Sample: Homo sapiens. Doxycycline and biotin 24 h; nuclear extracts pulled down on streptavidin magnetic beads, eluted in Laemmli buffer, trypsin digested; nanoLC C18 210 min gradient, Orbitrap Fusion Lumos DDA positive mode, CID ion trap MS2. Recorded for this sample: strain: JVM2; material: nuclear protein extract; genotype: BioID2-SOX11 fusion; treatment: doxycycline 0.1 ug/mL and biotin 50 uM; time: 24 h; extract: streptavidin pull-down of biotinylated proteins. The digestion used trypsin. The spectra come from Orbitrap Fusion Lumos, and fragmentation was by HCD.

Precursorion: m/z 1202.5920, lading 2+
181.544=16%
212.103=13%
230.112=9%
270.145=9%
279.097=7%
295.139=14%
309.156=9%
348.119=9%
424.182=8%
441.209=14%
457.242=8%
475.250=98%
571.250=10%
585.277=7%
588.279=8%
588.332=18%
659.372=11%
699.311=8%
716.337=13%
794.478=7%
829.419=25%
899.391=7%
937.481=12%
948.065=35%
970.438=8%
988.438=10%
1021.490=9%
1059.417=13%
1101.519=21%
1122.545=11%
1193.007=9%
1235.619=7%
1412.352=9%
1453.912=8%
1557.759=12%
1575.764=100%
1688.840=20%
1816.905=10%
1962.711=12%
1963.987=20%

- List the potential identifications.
  NPTQFQLPNELTC[Carbamidomethyl]TTALPGSSK, secure, 99%

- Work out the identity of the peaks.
  b2 212.103, TQ internal 230.112, b3-H2O 295.139, b4-NH3 424.182, b4 441.209, y5-H2O 457.242, y5 475.250, b5-NH3 571.250, b5 588.279, y6 588.332, y7 659.372, b6-NH3 699.311, b6 716.337, b7 829.419, y10 1021.490, y11 1122.545, y12 1235.619, y15-H2O 1557.759, y15 1575.764, y16 1688.840, y17 1816.905, y18 1963.987

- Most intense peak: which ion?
  m/z 1575.764 is assigned as y15, that is, the last 15 residues (PNELTCTTALPGSSK), charge 1+.